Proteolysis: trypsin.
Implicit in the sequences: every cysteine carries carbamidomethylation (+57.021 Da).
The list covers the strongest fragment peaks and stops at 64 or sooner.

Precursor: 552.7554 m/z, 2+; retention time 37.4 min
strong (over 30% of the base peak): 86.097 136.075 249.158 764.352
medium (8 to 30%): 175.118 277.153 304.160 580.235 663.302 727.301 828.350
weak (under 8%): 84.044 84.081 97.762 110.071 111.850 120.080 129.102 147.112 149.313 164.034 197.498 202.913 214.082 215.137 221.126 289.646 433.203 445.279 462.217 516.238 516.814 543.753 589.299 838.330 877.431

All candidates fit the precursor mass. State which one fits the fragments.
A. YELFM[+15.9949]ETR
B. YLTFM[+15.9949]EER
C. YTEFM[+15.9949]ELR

Candidate B: YLTFM[+15.9949]EER.

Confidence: secure, 99%
Peak identities: 84.044 -> immonium E-H2O, 86.097 -> immonium L/I, 120.080 -> immonium F, 136.075 -> immonium Y, 175.118 -> y1, 215.137 -> LT internal, 249.158 -> a2, 277.153 -> b2, 304.160 -> y2, 433.203 -> y3, 462.217 -> y7-H2O^2+, 516.238 -> y4-CH4SO, 580.235 -> y4, 663.302 -> y5-CH4SO, 727.301 -> y5, 764.352 -> y6-CH4SO, 828.350 -> y6, 877.431 -> y7-CH4SO